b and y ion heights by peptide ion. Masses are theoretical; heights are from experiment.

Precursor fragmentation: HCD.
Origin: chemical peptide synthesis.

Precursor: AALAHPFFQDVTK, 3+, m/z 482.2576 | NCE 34
143.081	24% b2
147.113	25% y1
248.160	25% y2
327.203	3% b4
347.229	16% y3
462.256	11% y4
464.262	4% b5
491.256	9% y8^2
492.259	4% b9^2
559.785	11% y9^2
590.314	10% y5
651.846	6% y11^2
687.364	3% y12^2
737.383	17% y6
884.451	15% y7
981.504	100% y8
983.510	17% b9

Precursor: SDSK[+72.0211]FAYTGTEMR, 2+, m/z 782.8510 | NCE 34
175.119	20% y1
203.066	14% b2
290.098	3% b3
306.159	20% y2
490.214	7% b4
536.250	4% y4
593.271	27% y5
694.319	44% y6
857.382	65% y7
928.419	98% y8
1075.488	100% y9
1275.604	7% y10
1362.636	4% y11

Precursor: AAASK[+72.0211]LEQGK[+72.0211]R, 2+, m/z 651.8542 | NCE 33
143.081	29% b2
175.119	17% y1
214.119	13% b3
301.151	5% b4
375.235	4% y2
401.725	1% y6^2
432.257	29% y3
501.267	5% b5
501.783	7% y7^2
545.299	4% y8^2
560.315	37% y4
580.817	2% y9^2
614.351	2% b6
689.358	74% y5
743.393	1% b7
802.442	100% y6
871.452	1% b8
928.473	1% b9
1002.558	33% y7
1089.590	41% y8
1160.627	22% y9
1231.664	1% y10

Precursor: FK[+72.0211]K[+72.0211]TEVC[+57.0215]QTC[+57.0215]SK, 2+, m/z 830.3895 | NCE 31
147.113	7% y1
234.145	19% y2
348.192	100% b2
548.308	56% b3
649.356	6% b4
713.821	6% b10^2
778.398	5% b5
877.467	5% b6
1165.556	1% b8
1426.634	66% b10

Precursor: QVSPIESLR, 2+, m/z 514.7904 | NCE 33
175.119	100% y1
228.134	11% b2
288.203	14% y2
315.166	39% b3
375.235	8% y3
412.219	5% b4
525.303	8% b5

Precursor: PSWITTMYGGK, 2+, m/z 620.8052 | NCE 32
147.113	23% y1
185.092	70% b2
204.134	14% y2
261.156	37% y3
371.171	55% b3
424.219	33% y4
484.255	11% b4
528.763	2% y9^2
555.260	23% y5
572.279	4% y10^2
585.303	4% b5
656.307	33% y6
686.351	1% b6
757.355	100% y7
817.391	3% b7
870.439	51% y8
980.455	1% b8
1056.518	32% y9
1143.550	48% y10

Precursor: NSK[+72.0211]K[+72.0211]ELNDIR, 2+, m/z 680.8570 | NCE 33
175.119	47% y1
202.082	7% b2
288.203	80% y2
366.182	4% b5^2
402.198	37% b3
403.230	9% y3
480.261	2% y7^2
517.273	23% y4
580.320	12% y8^2
602.314	4% b4
630.357	36% y5
759.400	77% y6
959.516	100% y7
1159.632	26% y8

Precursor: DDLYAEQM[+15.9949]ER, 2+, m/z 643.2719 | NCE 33
175.119	92% y1
231.061	54% b2
304.162	17% y2
344.145	59% b3
451.197	12% y3
579.255	21% y4
708.298	52% y5
779.335	100% y6
942.399	65% y7

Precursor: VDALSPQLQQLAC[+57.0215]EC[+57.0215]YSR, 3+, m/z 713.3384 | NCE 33
175.119	35% y1
215.103	40% b2
262.151	7% y2
286.140	44% b3
399.224	8% b4
425.214	9% y3
437.663	6% y6^2
486.256	10% b5
585.245	20% y4
711.367	8% b7
714.288	26% y5
826.880	8% y13^2
874.318	63% y6
945.355	100% y7
962.456	13% y16^2
1058.439	51% y8
1080.568	14% b10
1186.498	31% y9
1314.557	16% y10
1427.641	20% y11

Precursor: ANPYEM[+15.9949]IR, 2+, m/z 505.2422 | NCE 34
175.119	51% y1
186.087	28% b2
288.203	9% y2
412.702	100% y6^2
435.238	12% y3
469.724	4% y7^2
564.281	55% y4
727.344	79% y5
824.397	61% y6

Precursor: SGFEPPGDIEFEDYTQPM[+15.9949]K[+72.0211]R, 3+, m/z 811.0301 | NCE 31
145.061	5% b2
175.119	30% y1
292.129	28% b3
310.165	27% y4^2
375.235	5% y2
421.172	17% b4
424.718	1% y6^2
518.225	6% b5
522.270	8% y3
615.277	6% b6
619.323	100% y4
628.285	1% y9^2
672.299	4% b7
701.819	1% y10^2
747.382	17% y5
787.326	4% b8
848.429	22% y6
900.410	13% b9
1005.959	32% y16^2
1011.493	9% y7
1029.452	8% b10
1126.520	14% y8
1128.986	1% b19^2
1172.526	1% y19^2
1176.521	5% b11
1255.562	1% y9
1305.563	3% b12
1402.631	3% y10
1420.590	1% b13
1531.673	1% y11
1583.654	2% b14
1816.806	1% y14